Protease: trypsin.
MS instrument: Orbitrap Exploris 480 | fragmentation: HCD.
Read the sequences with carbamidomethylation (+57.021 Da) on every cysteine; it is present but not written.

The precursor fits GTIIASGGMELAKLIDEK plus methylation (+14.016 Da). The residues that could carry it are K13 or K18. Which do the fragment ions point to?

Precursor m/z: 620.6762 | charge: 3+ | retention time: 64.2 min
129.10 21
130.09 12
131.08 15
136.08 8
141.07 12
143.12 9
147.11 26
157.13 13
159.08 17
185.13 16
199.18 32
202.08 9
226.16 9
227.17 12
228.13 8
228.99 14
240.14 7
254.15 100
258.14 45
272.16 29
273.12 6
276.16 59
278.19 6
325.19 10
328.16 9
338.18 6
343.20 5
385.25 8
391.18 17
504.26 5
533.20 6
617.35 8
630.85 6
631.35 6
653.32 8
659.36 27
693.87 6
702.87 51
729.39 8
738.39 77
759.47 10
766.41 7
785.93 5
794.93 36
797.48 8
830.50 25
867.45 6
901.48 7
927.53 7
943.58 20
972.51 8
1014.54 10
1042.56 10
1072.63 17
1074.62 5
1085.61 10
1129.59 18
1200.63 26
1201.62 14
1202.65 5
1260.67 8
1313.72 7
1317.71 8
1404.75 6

For y1 at 147.11, y2 at 276.16 and y3 at 391.18, K13 gives a match and placement on K18 gives none. Position of the modification: K13. Written out: GTIIASGGMELAK[Methyl]LIDEK.

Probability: 90%
Assignments:
147.11	y1
276.16	y2
391.18	y3
504.26	y4
617.35	y5
759.47	y6
830.50	y7
943.58	y8
1072.63	y9
1260.67	y11
630.85	y11^2+
1317.71	y12
659.36	y12^2+
1404.75	y13
702.87	y13^2+
738.39	y14^2+
794.93	y15^2+
159.08	b2
272.16	b3
385.25	b4
129.10	y1-18
130.09	y1-17
258.14	y2-18
693.87	y13-18^2+
729.39	y14-18^2+
785.93	y15-18^2+
141.07	b2-18
254.15	b3-18
131.08	a2
157.13	internal IA-28
185.13	internal IA
199.18	internal II-28
202.08	internal SGG
227.17	internal II
273.12	internal ASGG
631.35	y11^2+ isotope